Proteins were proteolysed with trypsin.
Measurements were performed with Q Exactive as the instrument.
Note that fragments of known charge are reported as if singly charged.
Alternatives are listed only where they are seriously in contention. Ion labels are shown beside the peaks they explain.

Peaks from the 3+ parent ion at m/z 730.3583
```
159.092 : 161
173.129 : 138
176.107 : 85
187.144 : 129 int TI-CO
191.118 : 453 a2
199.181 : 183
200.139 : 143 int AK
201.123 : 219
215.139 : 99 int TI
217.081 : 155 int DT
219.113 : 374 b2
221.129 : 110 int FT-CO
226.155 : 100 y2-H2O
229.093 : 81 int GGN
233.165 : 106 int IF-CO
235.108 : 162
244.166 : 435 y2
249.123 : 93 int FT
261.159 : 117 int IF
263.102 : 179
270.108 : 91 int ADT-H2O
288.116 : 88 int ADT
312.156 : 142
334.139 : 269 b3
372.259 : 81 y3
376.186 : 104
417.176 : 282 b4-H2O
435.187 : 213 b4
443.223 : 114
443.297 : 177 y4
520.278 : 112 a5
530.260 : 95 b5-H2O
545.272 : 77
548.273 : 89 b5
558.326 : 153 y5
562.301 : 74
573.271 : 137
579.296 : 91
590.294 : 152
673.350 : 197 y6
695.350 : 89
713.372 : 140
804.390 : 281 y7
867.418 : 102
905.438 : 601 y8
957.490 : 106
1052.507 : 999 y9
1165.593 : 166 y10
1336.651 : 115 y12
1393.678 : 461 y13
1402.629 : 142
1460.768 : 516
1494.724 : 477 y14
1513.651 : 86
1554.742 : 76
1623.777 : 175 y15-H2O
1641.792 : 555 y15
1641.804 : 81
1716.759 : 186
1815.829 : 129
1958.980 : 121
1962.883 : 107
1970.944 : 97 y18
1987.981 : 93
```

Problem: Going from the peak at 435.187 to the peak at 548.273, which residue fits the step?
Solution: The gap amounts to 113.086; the matching residue is leucine or isoleucine (L/I) at residue mass 113.084.

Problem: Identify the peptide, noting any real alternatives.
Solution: FADTIFTGGNIFTMDDAKPK
Match probability: 99%

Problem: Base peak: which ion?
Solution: The identity of the m/z 1052.507 peak is y9: the last 9 residues (FTMDDAKPK), charge 1+.

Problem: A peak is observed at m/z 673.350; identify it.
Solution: The peak at m/z 673.350 is the ion y6, which here means the last 6 residues (DDAKPK), charge 1+.